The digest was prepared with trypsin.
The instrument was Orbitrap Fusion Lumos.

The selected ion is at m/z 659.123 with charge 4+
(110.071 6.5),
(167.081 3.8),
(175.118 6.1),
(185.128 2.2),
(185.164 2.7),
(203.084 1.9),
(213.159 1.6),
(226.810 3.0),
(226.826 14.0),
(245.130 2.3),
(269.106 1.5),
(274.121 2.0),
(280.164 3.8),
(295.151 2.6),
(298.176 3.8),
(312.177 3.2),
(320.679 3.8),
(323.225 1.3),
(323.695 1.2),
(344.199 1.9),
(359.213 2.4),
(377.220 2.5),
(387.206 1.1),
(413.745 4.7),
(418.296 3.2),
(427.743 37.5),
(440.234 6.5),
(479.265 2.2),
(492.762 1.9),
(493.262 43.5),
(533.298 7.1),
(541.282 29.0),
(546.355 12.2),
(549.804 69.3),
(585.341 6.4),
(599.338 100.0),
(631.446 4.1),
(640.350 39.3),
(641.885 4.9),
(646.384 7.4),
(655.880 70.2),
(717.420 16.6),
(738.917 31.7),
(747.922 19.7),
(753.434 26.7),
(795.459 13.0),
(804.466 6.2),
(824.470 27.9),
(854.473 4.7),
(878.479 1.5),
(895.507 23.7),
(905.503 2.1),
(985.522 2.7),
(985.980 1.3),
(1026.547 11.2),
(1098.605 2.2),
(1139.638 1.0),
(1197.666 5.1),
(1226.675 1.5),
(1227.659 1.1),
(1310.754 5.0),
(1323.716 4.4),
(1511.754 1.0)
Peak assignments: imm(H) (110.07); y1 (175.12); internal-IA (185.13); internal-LV-CO (185.16); internal-MA (203.08); internal-LV (213.16); internal-ML (245.13); internal-HM (269.11); internal-MAA (274.12); internal-LPS-H2O (280.16); y2-NH3 (295.15); internal-LPS (298.18); y2 (312.18); y5++ (320.68); internal-MLV (344.20); y6++ (377.22); internal-LMAA (387.21); b5++ (427.74); y3 (440.23); b6++ (493.26); b2 (533.30); y4 (541.28); b7++ (549.80); b8++ (599.34); y5 (640.35); b3 (646.38); b9++ (655.88); b4 (717.42); b11-H2O++ (738.92); b11++ (747.92); y6 (753.43); b12-H2O++ (795.46); b12++ (804.47); y7 (824.47); b5 (854.47); y8-NH3 (878.48); y8 (895.51); b14++ (905.50); b6 (985.52); y9 (1026.55); b7 (1098.61); y10 (1139.64); b8 (1197.67); y11 (1226.68); b9 (1310.75); y12 (1323.72)
Proposed peptide: (tmtpro)-NNIAHMLVLPSLMAAIVTQHR
P(correct): 0.99
Also possible: none close
Modified residues: a TMTpro tag on the N-terminus | Intensity explained: 91% | Bonds covered: 19 of 20 | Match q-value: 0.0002 | Order not fixed by the main ion series: N1-N2